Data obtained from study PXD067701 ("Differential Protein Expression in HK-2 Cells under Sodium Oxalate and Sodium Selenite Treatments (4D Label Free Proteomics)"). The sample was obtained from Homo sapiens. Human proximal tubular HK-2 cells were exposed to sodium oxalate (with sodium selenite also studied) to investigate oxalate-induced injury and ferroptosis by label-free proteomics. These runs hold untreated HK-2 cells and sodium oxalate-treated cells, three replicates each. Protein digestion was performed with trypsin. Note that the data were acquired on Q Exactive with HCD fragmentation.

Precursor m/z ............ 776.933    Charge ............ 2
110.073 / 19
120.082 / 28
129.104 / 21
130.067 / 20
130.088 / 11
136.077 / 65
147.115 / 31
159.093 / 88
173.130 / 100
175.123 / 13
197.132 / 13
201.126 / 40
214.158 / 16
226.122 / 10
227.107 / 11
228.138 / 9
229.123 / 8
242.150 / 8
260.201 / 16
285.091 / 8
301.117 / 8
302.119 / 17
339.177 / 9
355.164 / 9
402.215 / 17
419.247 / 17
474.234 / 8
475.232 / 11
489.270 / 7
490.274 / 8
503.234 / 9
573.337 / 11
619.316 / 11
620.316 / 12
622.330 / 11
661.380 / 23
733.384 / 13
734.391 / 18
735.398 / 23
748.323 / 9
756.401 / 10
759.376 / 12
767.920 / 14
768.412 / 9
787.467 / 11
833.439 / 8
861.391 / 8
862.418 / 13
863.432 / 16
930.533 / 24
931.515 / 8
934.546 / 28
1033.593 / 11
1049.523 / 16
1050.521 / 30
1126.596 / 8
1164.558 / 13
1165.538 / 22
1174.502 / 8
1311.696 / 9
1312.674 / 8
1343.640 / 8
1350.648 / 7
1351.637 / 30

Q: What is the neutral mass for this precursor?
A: Take the m/z, subtract 1.00728, multiply what remains by 2, and you get 1551.851 Da.

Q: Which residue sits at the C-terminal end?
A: Lysine, i.e. K.

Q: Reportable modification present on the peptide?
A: Negative.

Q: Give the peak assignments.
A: 147.115 [y1+], 260.201 [y2+], 573.337 [y5+], 787.467 [y7+], 934.546 [y8+], 1033.593 [y9+], 1311.696 [y11+], 242.150 [b2+], 619.316 [b5+], 129.104 [y1-H2O+], 130.088 [y1-NH3+], 214.158 [a2+], 767.920 [prec-H2O++], 768.412 [prec-NH3++], 120.082 [imm F], 136.077 [imm Y]

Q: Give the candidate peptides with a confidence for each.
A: QLDYVFTLAQNLK (99%)

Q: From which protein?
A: Utrophin (UTRN, P46939), residues 2282 to 2294.